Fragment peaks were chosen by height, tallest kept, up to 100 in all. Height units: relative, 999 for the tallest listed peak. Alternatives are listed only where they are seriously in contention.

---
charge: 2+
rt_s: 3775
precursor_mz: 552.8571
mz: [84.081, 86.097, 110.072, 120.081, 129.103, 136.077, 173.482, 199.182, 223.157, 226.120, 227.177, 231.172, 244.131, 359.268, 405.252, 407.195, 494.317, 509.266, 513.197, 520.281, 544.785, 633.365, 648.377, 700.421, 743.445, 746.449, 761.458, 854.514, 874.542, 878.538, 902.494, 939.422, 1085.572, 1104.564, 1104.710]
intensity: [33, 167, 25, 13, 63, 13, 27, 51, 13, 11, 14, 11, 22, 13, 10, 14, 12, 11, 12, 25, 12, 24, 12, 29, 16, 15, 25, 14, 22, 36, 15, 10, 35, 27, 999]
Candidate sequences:
* IIDKYIKLV, probability 0.99
Modifications: none | Calculated mass: 1103.6954 Da | Share of listed intensity explained: 79% | Bonds covered: 5 of 8 | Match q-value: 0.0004 | Neutral mass: 1103.700 Da
Peak identities: 1104.710 -> p; 86.097 -> imm(L/I); 199.182 -> a2; 878.538 -> y7; 84.081 -> imm(K-NH3); 520.281 -> int. IDKY; 633.365 -> b5; 874.542 -> b7; 746.449 -> b6; 407.195 -> int. DKY; 227.177 -> b2; 359.268 -> y3; 136.077 -> imm(Y); 494.317 -> b8++; 231.172 -> y2; 405.252 -> int. KYI

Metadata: The sample was sourced from Homo sapiens. Conditions of this sample: run type: fraction series; strain: SK-N-MC expressing HLA-A*02:01; material: cells; health: Ewing sarcoma; treatment: untreated; extract: HLA class I peptides (bb7.2 immunoprecipitation); fraction: 4. These peptides were analyzed without prior protease digestion. The experiment used Orbitrap Fusion as its mass spectrometer.